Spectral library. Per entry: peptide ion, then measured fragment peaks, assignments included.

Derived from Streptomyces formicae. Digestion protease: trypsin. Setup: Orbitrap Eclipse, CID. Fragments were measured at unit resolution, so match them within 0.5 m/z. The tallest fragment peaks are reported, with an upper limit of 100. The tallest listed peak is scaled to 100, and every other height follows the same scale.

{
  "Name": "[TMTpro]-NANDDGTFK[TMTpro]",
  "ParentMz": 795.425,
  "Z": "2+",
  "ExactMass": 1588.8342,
  "mz_array": [230.23,305.15,362.19,391.19,418.26,419.28,420.28,451.26,452.15,455.23,490.21,491.12,508.28,511.22,566.34,598.20,598.53,604.31,624.19,630.22,631.50,638.56,652.28,652.99,653.48,658.33,661.33,674.26,679.38,680.40,681.28,681.72,689.12,693.42,694.94,699.26,699.59,719.39,735.13,742.70,753.41,756.48,757.53,760.55,762.37,764.99,769.14,772.53,773.32,773.85,774.38,774.95,776.57,777.46,780.28,786.37,786.88,804.32,813.68,816.30,829.72,833.43,833.73,834.41,835.19,835.54,836.41,853.38,871.41,871.89,872.52,891.28,986.41,992.42,1100.60,1121.36,1139.47,1139.86,1159.55,1171.57,1283.70,1285.58,1342.50,1360.68,1361.58,1411.61,1414.57,1415.62,1416.55,1417.55,1418.70,1428.68,1429.69,1430.63,1431.68,1432.70,1433.72,1434.70,1435.70,1436.71],
  "intensity_array": [3,4,3,3,3,15,3,19,3,2,5,3,3,3,4,6,8,5,3,3,5,4,14,22,5,4,3,3,15,75,7,3,4,7,4,4,3,39,12,22,16,81,11,20,11,11,18,16,15,17,42,11,15,100,13,40,50,4,4,2,3,3,3,67,9,9,3,4,33,3,7,3,5,8,11,3,17,5,3,12,3,7,3,15,4,3,3,3,6,5,4,10,20,7,25,22,41,81,26,5],
  "ann": ["","","","a1","","b1","b1 M+1","y1","y1 M+1","","b2","","","","","","","b3","","","","","","","","","","","","","","","","","","","","b4","","","","y4","y4 M+1","","","","","","","","","","","","","","p-H2O 2+","","","b5-H2O","","","","b5","","","","y5-H2O","y5","","","","y6","b7","y7","","b8","","","y8","","","","","","","","","","","","","","","","","","","",""]
}
ID confidence: 0.99

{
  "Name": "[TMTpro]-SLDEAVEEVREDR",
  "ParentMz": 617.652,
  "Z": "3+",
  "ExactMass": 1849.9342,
  "mz_array": [175.09,229.10,273.11,290.17,291.14,316.13,337.68,338.26,375.25,385.17,392.19,393.12,401.10,402.22,410.69,411.31,415.19,419.22,460.29,466.79,500.20,502.66,505.36,516.16,517.75,522.44,543.99,551.77,552.32,553.29,558.19,573.27,591.20,591.57,595.94,597.11,597.55,599.33,600.36,602.58,603.14,603.69,605.56,607.29,607.80,608.79,611.55,620.33,621.34,657.35,674.15,716.77,717.41,749.41,750.32,767.41,767.91,768.35,781.41,781.95,782.75,786.44,787.34,790.39,811.40,820.46,821.38,837.41,838.36,838.96,839.48,840.30,845.90,846.38,846.86,847.37,847.87,848.38,848.91,849.42,860.90,861.35,861.86,862.38,915.41,916.38,919.51,942.34,943.54,1014.69,1034.53,1048.46,1049.63,1057.44,1177.55,1178.63,1516.61,1519.75,1520.72,1521.70],
  "intensity_array": [5,2,2,29,2,2,15,4,2,2,3,2,2,13,5,2,2,4,4,3,3,10,4,2,4,2,2,24,16,10,5,2,8,5,2,2,2,2,2,2,2,3,3,12,6,5,5,5,2,4,4,4,5,20,5,12,8,2,74,39,2,6,2,2,6,24,5,3,7,100,74,5,32,25,27,60,71,44,17,7,4,5,7,3,11,4,13,3,2,3,3,5,2,5,9,4,2,3,5,2],
  "ann": ["y1","","","y2","","","y5 2+","","","","b1","","y3-H2O","y6 2+","","","","y3","b6 2+","y7 2+","","","b2","","","","","y9 2+","","","","","","","","","","","","","","","","y10-H2O 2+","","","","b3","b3 M+1","y5-NH3","","","","b4","b4 M+1","","","","b11 2+","","","","","","","b5","b5 M+1","","","b12 2+","","","","","","","","","","","","","","","y7-NH3","y7-NH3 M+1","b6","","","","","b7","b7 M+1","","b8","b8 M+1","","","",""]
}
ID confidence: 0.99

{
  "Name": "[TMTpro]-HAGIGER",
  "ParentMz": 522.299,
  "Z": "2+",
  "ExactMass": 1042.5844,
  "mz_array": [157.97,175.05,230.10,233.11,280.96,281.99,283.00,283.98,285.54,287.11,293.21,305.13,328.12,342.14,343.90,344.21,357.12,361.12,370.63,414.26,421.21,434.60,435.18,441.70,442.29,443.77,444.20,451.37,474.31,483.31,485.51,487.35,490.33,492.24,492.74,493.05,499.30,501.29,504.49,505.24,506.08,507.11,507.91,511.41,512.78,513.32,513.84,514.33,514.98,531.24,570.31,585.43,602.31,655.42,683.42,739.44,740.41,740.73,796.31,811.47,814.45,815.07,841.48,865.42,868.62,869.45,870.30,871.30,882.47,883.49,884.42,884.79,885.51,886.46,887.43,888.44,889.45,890.09,890.53,911.43,912.41,913.38,914.41,915.52,916.50,917.49,918.44],
  "intensity_array": [1,19,8,2,4,5,4,4,2,1,1,3,5,2,2,3,1,6,3,6,3,1,20,1,24,2,2,2,2,5,2,2,1,36,2,2,1,3,11,8,16,2,1,1,1,75,38,1,2,15,5,1,27,3,15,10,3,1,1,3,17,1,4,2,2,64,7,4,23,55,17,4,29,100,62,66,54,1,2,2,3,2,7,5,1,5,1],
  "ann": ["","y1","","","","","","","","","","","","","","y3-NH3","","y3","","a1","","","b6 2+","","b1","","","","y4","","","","","","","","","","","","","","","","","","","","","y5","b3","","y6","a4","b4","","b5","","","","","","a6","","","b6","b6 M+1","","","","","","","","","","","","","","","","","","","",""]
}
ID confidence: 0.99